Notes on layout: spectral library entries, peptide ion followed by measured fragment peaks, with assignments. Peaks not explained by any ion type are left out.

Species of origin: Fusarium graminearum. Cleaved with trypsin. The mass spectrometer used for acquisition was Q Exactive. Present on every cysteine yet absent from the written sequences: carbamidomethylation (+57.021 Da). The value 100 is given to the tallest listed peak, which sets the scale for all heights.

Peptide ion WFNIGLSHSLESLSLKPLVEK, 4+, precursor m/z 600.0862
<258.146, 23> "y2-H2O",<276.157, 24> "y2",<285.158, 11> "internal NIG",<293.183, 8> "y5^2",<306.161, 44> "a2",<310.213, 24> "internal PLV",
<334.156, 10> "b2",<375.223, 20> "y3",<431.174, 17> "b3-NH3",<438.307, 10> "internal KPLV",<439.253, 18> "internal PLVE",<448.201, 7> "b3",
<457.289, 16> "y8^2",<513.838, 8> "y9^2",<556.327, 8> "y15^3",<585.361, 100> "y5",<595.830, 20> "p-NH3^4",<596.081, 20> "p-NH3^4 iso1",
<613.019, 9> "y17^3",<613.356, 25> "y11-NH3^2",<713.461, 23> "y6",<721.923, 21> "y13^2",<781.448, 11> "y14-H2O^2",<790.457, 18> "y14^2",
<826.541, 13> "y7",<833.979, 17> "y15^2",<913.578, 33> "y8",<919.023, 33> "y17^2",<975.557, 10> "y18^2"
How sure: very high

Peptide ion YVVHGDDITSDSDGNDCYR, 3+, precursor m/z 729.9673
<158.093, 3> "y1-NH3",<161.092, 4> "internal TS-CO",<171.077, 6> "internal TS-H2O",<175.072, 9> "internal SD-CO",<175.119, 16> "y1",<185.056, 4> "internal SD-H2O",
<189.087, 3> "internal TS",<203.067, 20> "internal SD",<209.140, 3> "internal VH-CO",<215.140, 100> "internal IT",<235.145, 17> "a2",<237.135, 5> "internal VH",
<263.139, 14> "b2",<272.087, 4> "internal SDS-H2O",<286.104, 7> "internal TSD-H2O",<287.101, 2> "internal DGN",<290.098, 4> "internal SDS",<304.112, 5> "internal TSD",
<310.115, 5> "internal HGD",<321.157, 3> "y2-NH3",<338.183, 14> "y2",<393.676, 9> "b7^2",<425.142, 21> "internal HGDD",<481.188, 4> "y3-NH3",
<493.686, 2> "y8^2",<498.214, 34> "y3",<500.744, 6> "b9^2",<535.251, 3> "b10-H2O^2",<556.289, 5> "b5",<596.215, 4> "y4-NH3",
<613.242, 27> "y4",<671.312, 6> "b6",<710.253, 3> "y5-NH3",<727.283, 15> "y5",<767.282, 8> "y6-NH3",<784.306, 77> "y6",
<786.342, 76> "b7",<871.431, 12> "a8",<882.301, 6> "y7-NH3",<899.432, 33> "b8",<968.351, 5> "y8-H2O",<969.345, 7> "y8-NH3",
<982.465, 18> "b9-H2O",<986.364, 45> "y8",<1000.479, 9> "b9",<1069.492, 5> "b10-H2O",<1083.385, 7> "y9-H2O",<1084.372, 8> "y9-NH3",
<1087.519, 3> "b10",<1101.393, 21> "y9",<1170.422, 10> "y10-H2O",<1171.408, 10> "y10-NH3",<1188.427, 26> "y10",<1202.536, 7> "b11",
<1271.475, 3> "y11-H2O",<1272.459, 4> "y11-NH3",<1289.462, 5> "y11"
How sure: very high

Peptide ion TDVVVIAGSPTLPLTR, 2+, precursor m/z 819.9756
<158.093, 2> "y1-NH3",<171.150, 4> "internal VV-CO",<175.119, 7> "y1",<183.150, 2> "internal LP-CO",<185.129, 1> "internal IA",<185.165, 3> "internal VI-CO",
<199.145, 10> "internal VV",<211.144, 2> "internal LP",<213.160, 3> "internal VI",<215.104, 2> "internal DV",<217.082, 15> "b2",<276.167, 2> "y2",
<284.197, 2> "internal VIA",<288.156, 4> "a3",<298.142, 2> "b3-H2O",<298.213, 5> "internal VVV",<312.229, 4> "internal VVI",<314.172, 7> "internal DVV",
<316.151, 63> "b3",<387.228, 12> "a4",<397.210, 5> "b4-H2O",<413.240, 5> "internal DVVV",<415.220, 50> "b4",<469.274, 8> "y4-NH3",
<486.307, 28> "y4",<496.277, 4> "b5-H2O",<514.291, 24> "b5",<627.376, 4> "b6",<680.402, 2> "b7-H2O",<780.456, 2> "y7-NH3",
<797.491, 49> "y7",<884.522, 23> "y8",<923.532, 6> "y9-H2O",<941.543, 100> "y9",<994.574, 4> "y10-H2O",<1012.581, 82> "y10",
<1107.663, 3> "y11-H2O",<1108.663, 4> "y11-H2O iso1",<1125.667, 65> "y11",<1224.741, 35> "y12",<1323.806, 6> "y13"
How sure: very high

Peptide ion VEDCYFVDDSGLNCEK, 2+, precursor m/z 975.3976
<136.076, 17> "Y immonium",<147.113, 4> "y1",<201.124, 25> "a2",<219.150, 4> "internal FV-CO",<227.066, 4> "internal ED-H2O",<229.119, 30> "b2",
<245.077, 5> "internal ED",<247.145, 4> "internal FV",<248.070, 5> "internal DC-CO",<258.146, 7> "y2-H2O",<275.082, 5> "internal NC",<276.065, 27> "internal DC",
<276.156, 6> "y2",<283.144, 6> "internal YF-CO",<290.080, 4> "internal CE",<311.139, 8> "internal YF",<324.102, 16> "internal CY",<344.146, 30> "b3",
<387.098, 17> "internal EDC-H2O",<404.123, 4> "internal NCE",<405.108, 15> "internal EDC",<436.188, 30> "y3",<439.129, 22> "internal DCY",<471.170, 17> "internal CYF",
<476.183, 6> "a4",<504.177, 14> "b4",<532.219, 4> "y4-H2O",<533.203, 11> "y4-NH3",<550.232, 44> "y4",<568.176, 7> "internal EDCY",
<570.241, 4> "internal CYFV",<586.199, 8> "internal DCYF",<639.249, 11> "a5",<663.314, 12> "y5",<667.243, 10> "b5",<703.309, 3> "y6-NH3",
<720.336, 25> "y6",<786.310, 5> "a6",<790.344, 4> "y7-NH3",<807.369, 49> "y7",<814.308, 11> "b6",<905.373, 4> "y8-NH3",
<922.397, 37> "y8",<1019.418, 7> "y9-H2O",<1020.401, 10> "y9-NH3",<1037.423, 100> "y9",<1118.479, 5> "y10-H2O",<1119.476, 6> "y10-NH3",
<1136.493, 71> "y10",<1265.542, 4> "y11-H2O",<1266.540, 8> "y11-NH3",<1283.562, 78> "y11",<1446.631, 23> "y12",<1606.653, 4> "y13",
<1607.654, 6> "y13 iso1",<1721.672, 8> "y14",<1722.675, 9> "y14 iso1"
How sure: very high

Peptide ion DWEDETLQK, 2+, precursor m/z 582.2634
<84.045, 7> "E-H2O immonium",<84.082, 9> "K-NH3 immonium",<86.097, 26> "L/I immonium",<88.040, 6> "a1",<101.072, 5> "Q immonium",<102.056, 8> "E immonium",
<129.103, 12> "y1-H2O",<130.087, 8> "y1-NH3",<147.113, 13> "y1",<159.092, 14> "W immonium",<187.144, 3> "internal TL-CO",<213.088, 2> "internal ET-H2O",
<215.140, 6> "internal TL",<217.082, 2> "internal ED-CO",<227.067, 2> "internal ED-H2O",<231.098, 3> "internal ET",<242.151, 4> "internal LQ",<245.078, 6> "internal ED",
<257.161, 12> "y2-H2O",<258.145, 17> "y2-NH3",<274.119, 100> "a2",<275.172, 17> "y2",<284.104, 26> "b2-H2O",<302.115, 26> "b2",
<316.130, 2> "internal WE",<328.113, 7> "internal DET-H2O",<343.197, 2> "internal TLQ",<346.124, 5> "internal DET",<356.109, 2> "internal EDE-H2O",<371.232, 1> "y3-NH3",
<374.122, 4> "internal EDE",<388.256, 10> "y3",<431.155, 3> "b3",<459.209, 3> "internal DETL",<475.169, 5> "internal EDET",<600.336, 4> "y5-H2O",
<618.346, 10> "y5",<715.364, 2> "y6-H2O",<733.374, 24> "y6",<844.409, 13> "y7-H2O",<862.417, 41> "y7"
How sure: very high

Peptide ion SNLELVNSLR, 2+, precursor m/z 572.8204
<84.045, 4> "E-H2O immonium",<86.097, 38> "L/I immonium",<87.056, 3> "N immonium",<102.056, 5> "E immonium",<158.093, 3> "y1-NH3",<173.129, 2> "internal SL-CO",
<174.088, 10> "a2",<175.120, 15> "y1",<183.114, 3> "internal SL-H2O",<184.072, 2> "b2-H2O",<185.056, 15> "b2-NH3",<185.166, 4> "internal LV-CO",
<200.140, 10> "internal NL-CO",<201.124, 3> "internal SL",<202.083, 100> "b2",<213.161, 3> "internal LV",<215.140, 8> "internal LE-CO",<228.135, 7> "internal NL",
<243.135, 17> "internal LE",<271.177, 2> "y2-NH3",<287.171, 3> "a3",<288.203, 4> "y2",<298.140, 8> "b3-NH3",<301.153, 2> "internal VNS",
<315.167, 22> "b3",<327.204, 2> "internal LVN",<356.221, 3> "internal LEL",<358.211, 2> "y3-NH3",<375.235, 6> "y3",<416.216, 2> "a4",
<426.201, 3> "b4-H2O",<427.183, 9> "b4-NH3",<444.211, 5> "b4",<472.256, 6> "y4-NH3",<489.280, 30> "y4",<540.271, 2> "b5-NH3",
<588.348, 49> "y5",<638.356, 2> "b6-H2O",<684.402, 3> "y6-NH3",<701.433, 74> "y6",<812.465, 6> "y7-H2O",<813.453, 4> "y7-NH3",
<830.475, 61> "y7",<926.527, 2> "y8-NH3",<943.562, 30> "y8"
How sure: very high